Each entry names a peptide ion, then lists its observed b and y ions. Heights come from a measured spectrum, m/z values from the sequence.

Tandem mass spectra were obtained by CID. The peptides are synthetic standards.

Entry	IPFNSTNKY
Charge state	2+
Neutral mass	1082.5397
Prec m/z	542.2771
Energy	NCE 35
182.081 = 0.060 <y1>
211.144 = 0.030 <b2>
310.176 = 0.020 <y2>
358.213 = 0.020 <b3>
424.219 = 0.010 <y3>
437.209 = 0.030 <y7^2>
451.740 = 0.020 <b8^2>
472.255 = 0.030 <b4>
485.735 = 1.000 <y8^2>
525.267 = 0.100 <y4>
559.287 = 0.030 <b5>
612.299 = 0.050 <y5>
660.335 = 0.020 <b6>
726.342 = 0.100 <y6>
774.378 = 0.070 <b7>
873.410 = 0.170 <y7>
902.473 = 0.100 <b8>
970.463 = 0.140 <y8>
$$$$

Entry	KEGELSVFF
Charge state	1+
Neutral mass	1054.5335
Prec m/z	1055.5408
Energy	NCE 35
444.209 = 0.070 <b4>
557.293 = 0.220 <b5>
612.339 = 0.030 <y5>
644.325 = 0.140 <b6>
743.393 = 1.000 <b7>
890.462 = 0.910 <b8>
927.446 = 0.030 <y8>
$$$$

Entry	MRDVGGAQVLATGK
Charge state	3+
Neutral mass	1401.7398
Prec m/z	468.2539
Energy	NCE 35
147.113 = 0.020 <y1>
204.134 = 0.040 <y2>
245.155 = 0.030 <y5^2>
251.626 = 0.030 <b4^2>
280.136 = 0.010 <b5^2>
288.149 = 0.010 <b2>
294.689 = 0.120 <y6^2>
305.182 = 0.160 <y3>
344.166 = 0.210 <b7^2>
358.719 = 0.220 <y7^2>
376.219 = 0.470 <y4>
394.237 = 0.130 <y8^2>
403.176 = 0.010 <b3>
408.195 = 0.560 <b8^2>
422.748 = 0.040 <y9^2>
451.259 = 0.060 <y10^2>
457.729 = 1.000 <b9^2>
489.303 = 0.850 <y5>
500.793 = 0.030 <y11^2>
502.244 = 0.030 <b4>
514.271 = 0.490 <b10^2>
549.790 = 0.190 <b11^2>
558.306 = 0.030 <y12^2>
559.266 = 0.060 <b5>
588.372 = 0.680 <y6>
600.314 = 0.110 <b12^2>
616.287 = 0.070 <b6>
628.824 = 0.170 <b13^2>
636.357 = 0.050 <y13^2>
687.324 = 0.200 <b7>
716.430 = 0.200 <y7>
815.383 = 0.160 <b8>
914.451 = 0.040 <b9>
$$$$

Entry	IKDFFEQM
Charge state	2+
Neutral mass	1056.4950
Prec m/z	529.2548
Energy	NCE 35
150.058 = 0.030 <y1>
242.186 = 0.340 <b2>
278.117 = 0.220 <y2>
357.213 = 0.060 <b3>
390.700 = 0.100 <b6^2>
407.159 = 0.240 <y3>
454.729 = 1.000 <b7^2>
472.713 = 0.060 <y7^2>
504.282 = 0.340 <b4>
554.228 = 0.290 <y4>
651.350 = 0.550 <b5>
701.296 = 0.060 <y5>
780.393 = 0.570 <b6>
816.323 = 0.530 <y6>
908.451 = 0.690 <b7>
944.418 = 0.110 <y7>
$$$$

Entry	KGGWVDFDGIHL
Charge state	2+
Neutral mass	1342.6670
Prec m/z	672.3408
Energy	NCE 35
269.161 = 0.210 <y2>
382.245 = 0.010 <y3>
429.224 = 0.030 <b4>
439.266 = 0.200 <y4>
458.232 = 0.010 <y8^2>
528.293 = 0.080 <b5>
538.264 = 0.020 <b10^2>
551.272 = 0.050 <y9^2>
554.293 = 0.060 <y5>
606.793 = 1.000 <b11^2>
608.293 = 0.050 <y11^2>
643.320 = 0.220 <b6>
701.362 = 0.140 <y6>
790.388 = 0.030 <b7>
816.389 = 0.110 <y7>
905.415 = 0.400 <b8>
915.457 = 0.080 <y8>
962.437 = 0.040 <b9>
1075.521 = 0.670 <b10>
1101.536 = 0.020 <y9>
1158.558 = 0.030 <y10>
1215.579 = 0.120 <y11>
$$$$